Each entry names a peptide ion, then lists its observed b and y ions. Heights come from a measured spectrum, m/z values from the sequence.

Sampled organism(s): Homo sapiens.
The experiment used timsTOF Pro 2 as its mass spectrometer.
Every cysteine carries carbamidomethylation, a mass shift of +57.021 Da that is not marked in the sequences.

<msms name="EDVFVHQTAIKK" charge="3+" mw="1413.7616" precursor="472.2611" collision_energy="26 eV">
<peak_mz>245.077 275.208 388.292 413.251 459.329 462.785 536.319 560.377 585.853 643.367 688.435 727.341 825.494 855.400 924.562 1027.484 1071.631</peak_mz>
<abundance>27.9 22.1 3.2 66.1 35.7 81.4 100.0 55.4 24.3 25.7 30.7 10.0 45.4 3.2 23.2 11.4 21.1</abundance>
<ion>"b2+" "y2+" "y3+" "y7++" "y4+" "y8++" "y9++" "y5+" "y10++" "y11++" "y6+" "b6+" "y7+" "b7+" "y8+" "b9+" "y9+"</ion>
</msms>

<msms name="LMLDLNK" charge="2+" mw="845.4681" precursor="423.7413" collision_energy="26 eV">
<peak_mz>245.132 261.156 358.216 374.240 473.243 489.267 586.327 602.351 733.391</peak_mz>
<abundance>33.1 30.7 14.5 31.9 15.7 68.6 14.1 100.0 31.9</abundance>
<ion>"b2+" "y2+" "b3+" "y3+" "b4+" "y4+" "b5+" "y5+" "y6+"</ion>
</msms>

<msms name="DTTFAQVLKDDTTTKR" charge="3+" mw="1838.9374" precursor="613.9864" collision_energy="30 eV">
<peak_mz>303.214 404.262 418.709 482.757 588.833 606.357 652.862 688.381 721.384 761.915 812.439 836.411 964.506 1176.658 1375.754</peak_mz>
<abundance>39.5 26.5 31.5 54.3 50.6 63.6 33.3 46.3 31.5 50.0 86.4 42.6 100.0 32.1 13.6</abundance>
<ion>"y2+" "y3+" "y7++" "y8++" "y10++" "y5+" "y11++" "y12++" "y6+" "y13++" "y14++" "y7+" "y8+" "y10+" "y12+"</ion>
</msms>

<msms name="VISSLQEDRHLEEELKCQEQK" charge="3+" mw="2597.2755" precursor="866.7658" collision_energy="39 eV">
<peak_mz>275.171 300.192 387.224 404.214 532.273 583.302 596.287 628.366 639.844 692.303 704.365 757.409 768.886 785.880 820.398 833.408 863.931 872.436 921.444 933.482 985.965 1034.012 1049.995 1062.525 1098.042 1106.537 1150.053 1162.563 1191.567 1193.569 1226.592 1250.111 1278.680 1433.694</peak_mz>
<abundance>64.7 37.0 57.1 100.0 76.5 21.9 81.5 42.0 56.3 58.8 35.3 71.4 78.2 57.1 73.9 35.3 57.1 51.3 61.3 44.5 43.7 61.3 82.4 47.9 33.6 51.3 63.9 57.1 38.6 56.3 31.1 49.6 17.7 36.1</abundance>
<ion>"y2+" "b3+" "b4+" "y3+" "y4+" "b10++" "y9++" "b6+" "b11++" "y5+" "b12++" "b7+" "b13++" "y12++" "y6+" "b14++" "y13++" "b8+" "y14++" "y7+" "y15++" "b17++" "y16++" "y8+" "b18++" "y17++" "y18++" "b19++" "y9+" "y19++" "b20++" "y20++" "b11+" "y11+"</ion>
</msms>

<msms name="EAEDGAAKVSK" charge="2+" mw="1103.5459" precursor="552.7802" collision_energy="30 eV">
<peak_mz>461.308 532.345 603.382 660.404 775.431 871.416 904.473</peak_mz>
<abundance>64.6 48.1 31.0 100.0 48.1 34.8 45.6</abundance>
<ion>"y4+" "y5+" "y6+" "y7+" "y8+" "b9+" "y9+"</ion>
</msms>

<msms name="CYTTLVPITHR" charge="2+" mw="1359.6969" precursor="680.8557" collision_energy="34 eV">
<peak_mz>324.101 413.226 425.149 526.197 526.310 623.362 639.281 722.431 738.349 835.515 936.562 1037.610 1200.674</peak_mz>
<abundance>19.7 31.9 19.2 14.7 5.7 100.0 26.2 23.9 25.4 36.2 14.5 12.0 2.2</abundance>
<ion>"b2+" "y3+" "b3+" "b4+" "y4+" "y5+" "b5+" "y6+" "b6+" "y7+" "y8+" "y9+" "y10+"</ion>
</msms>

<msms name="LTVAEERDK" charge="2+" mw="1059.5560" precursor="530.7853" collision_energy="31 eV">
<peak_mz>262.140 385.245 547.283 676.326 747.363 846.432 914.458 947.479</peak_mz>
<abundance>50.5 56.4 40.4 33.0 63.8 100.0 16.5 5.3</abundance>
<ion>"y2+" "b4+" "y4+" "y5+" "y6+" "y7+" "b8+" "y8+"</ion>
</msms>

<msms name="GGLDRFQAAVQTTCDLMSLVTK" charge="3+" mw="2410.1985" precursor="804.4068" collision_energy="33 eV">
<peak_mz>508.270 547.345 572.299 622.823 678.385 698.844 748.378 774.389 791.470 810.875 845.426 906.496 916.464 1015.532 1066.527 1143.591 1167.575 1244.638 1268.622</peak_mz>
<abundance>21.1 62.2 94.4 44.4 80.0 100.0 75.5 87.8 46.7 53.3 28.9 42.2 30.0 46.7 37.8 45.6 24.4 53.3 37.8</abundance>
<ion>"b10++" "y5+" "b11++" "b12++" "y6+" "y12++" "y13++" "b7+" "y7+" "b15++" "b8+" "y8+" "b9+" "b10+" "y9+" "b11+" "y10+" "b12+" "y11+"</ion>
</msms>

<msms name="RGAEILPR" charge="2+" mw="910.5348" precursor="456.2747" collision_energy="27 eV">
<peak_mz>272.172 285.167 385.256 414.210 498.340 527.294 627.382 640.378 698.420 737.430 755.441</peak_mz>
<abundance>33.0 27.3 35.3 76.2 52.0 100.0 23.8 77.1 51.6 37.5 56.4</abundance>
<ion>"y2+" "b3+" "y3+" "b4+" "y4+" "b5+" "y5+" "b6+" "y6+" "b7+" "y7+"</ion>
</msms>

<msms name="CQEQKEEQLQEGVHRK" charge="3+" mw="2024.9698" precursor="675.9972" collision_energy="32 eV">
<peak_mz>220.640 289.096 298.685 303.214 363.206 418.139 427.236 440.273 466.693 483.778 530.722 539.341 546.198 547.807 587.264 596.363 651.293 674.293 676.849 715.814 725.405 740.897 744.325 803.335 804.926 853.464 862.389 869.448 932.378 933.477 940.439 966.548 1060.436 1094.607 1173.521 1223.649 1301.579 1352.692 1487.643</peak_mz>
<abundance>22.3 24.8 21.6 14.1 21.1 24.3 24.5 55.3 24.0 28.6 45.6 23.3 24.3 30.6 32.3 100.0 27.7 12.4 27.0 24.0 82.8 10.9 24.5 26.0 49.0 70.7 16.5 18.2 14.8 18.2 22.1 18.2 23.8 18.9 5.3 22.6 11.9 9.9 7.0</abundance>
<ion>"y3++" "b2+" "y5++" "y2+" "y6++" "b3+" "y7++" "y3+" "b7++" "y8++" "b8++" "y4+" "b4+" "y9++" "b9++" "y5+" "b10++" "b5+" "y11++" "b11++" "y6+" "y12++" "b12++" "b6+" "y13++" "y7+" "b14++" "y14++" "b7+" "y15++" "b15++" "y8+" "b8+" "y9+" "b9+" "y10+" "b10+" "y11+" "b12+"</ion>
</msms>